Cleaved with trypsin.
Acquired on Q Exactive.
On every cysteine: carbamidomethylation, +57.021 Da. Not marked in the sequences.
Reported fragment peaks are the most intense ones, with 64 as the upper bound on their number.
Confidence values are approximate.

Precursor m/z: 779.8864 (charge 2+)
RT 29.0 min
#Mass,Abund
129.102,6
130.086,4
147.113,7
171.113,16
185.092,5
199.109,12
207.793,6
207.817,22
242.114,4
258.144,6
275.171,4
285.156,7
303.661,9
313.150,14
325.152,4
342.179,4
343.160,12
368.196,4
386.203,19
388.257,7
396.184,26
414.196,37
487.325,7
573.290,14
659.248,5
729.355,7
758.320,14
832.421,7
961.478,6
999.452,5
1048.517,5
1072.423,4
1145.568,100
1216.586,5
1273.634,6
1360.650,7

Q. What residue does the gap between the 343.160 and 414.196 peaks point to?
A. Gap: 71.036 | Match: alanine (A) | Residue mass: 71.037

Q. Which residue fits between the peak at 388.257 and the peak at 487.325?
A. It works out to 99.068, which fits valine (V) (residue mass 99.068).

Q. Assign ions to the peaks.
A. 129.102 y1-H2O | 130.086 y1-NH3 | 147.113 y1 | 171.113 a2 | 185.092 internal PS | 199.109 b2 | 242.114 internal PSG | 258.144 a3 | 275.171 y2 | 313.150 internal PSGA | 325.152 b4-H2O | 343.160 b4 | 386.203 a5 | 388.257 y3 | 396.184 b5-H2O | 414.196 b5 | 487.325 y4 | 573.290 y10²⁺ | 659.248 internal PSTDEE | 729.355 y14²⁺ | 961.478 y8 | 1048.517 y9 | 1072.423 b11 | 1145.568 y10 | 1216.586 y11 | 1273.634 y12 | 1360.650 y13

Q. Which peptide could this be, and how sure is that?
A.
* TPSGAPSTDEEVLQK | 0.99

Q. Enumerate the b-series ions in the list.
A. b2, b4, b5 and b11.

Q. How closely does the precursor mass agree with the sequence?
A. Calc. m/z 779.8834, error +3.9 ppm.